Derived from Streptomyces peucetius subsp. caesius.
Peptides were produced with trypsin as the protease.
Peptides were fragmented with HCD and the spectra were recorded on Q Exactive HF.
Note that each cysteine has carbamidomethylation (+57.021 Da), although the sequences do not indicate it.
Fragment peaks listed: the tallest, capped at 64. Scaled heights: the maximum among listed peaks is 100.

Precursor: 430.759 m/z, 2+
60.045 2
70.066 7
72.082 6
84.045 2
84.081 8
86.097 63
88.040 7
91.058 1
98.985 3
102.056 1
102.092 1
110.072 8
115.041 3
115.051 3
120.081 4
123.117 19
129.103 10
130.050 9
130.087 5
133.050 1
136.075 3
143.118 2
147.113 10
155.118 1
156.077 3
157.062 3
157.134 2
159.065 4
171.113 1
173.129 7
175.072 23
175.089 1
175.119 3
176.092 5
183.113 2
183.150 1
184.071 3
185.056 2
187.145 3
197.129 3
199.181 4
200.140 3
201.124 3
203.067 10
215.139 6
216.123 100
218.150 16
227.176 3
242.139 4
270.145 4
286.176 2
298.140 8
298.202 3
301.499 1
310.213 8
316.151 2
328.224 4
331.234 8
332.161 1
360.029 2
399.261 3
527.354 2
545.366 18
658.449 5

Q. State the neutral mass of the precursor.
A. 859.503 Da, obtained as 2 × (m/z − 1.00728).

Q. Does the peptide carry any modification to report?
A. Negative.

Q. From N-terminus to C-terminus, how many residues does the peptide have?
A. It contains 8 residues.

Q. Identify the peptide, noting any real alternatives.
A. DSLLTLAK (confidence 99%)

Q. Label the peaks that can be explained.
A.
y1 +K: 147.11
y2 +A: 218.15
y3 +L: 331.23
y5 +LT: 545.37
y6 +L: 658.45
b2 +DS: 203.07
b3 +L: 316.15
y1-H2O: 129.10
y1-NH3: 130.09
y2-H2O: 200.14
y2-NH3: 201.12
y5-H2O: 527.35
b2-H2O: 185.06
b3-H2O: 298.14
a1: 88.04
a2: 175.07
int TLA: 286.18
int LLT-H2O: 310.21
int LLT: 328.22
int LTLA: 399.26
S immonium: 60.05
K-NH3 immonium: 84.08
L/I immonium: 86.10

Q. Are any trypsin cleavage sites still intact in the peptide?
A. Count: 0.

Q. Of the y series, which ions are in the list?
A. y1, y2, y3, y5 and y6.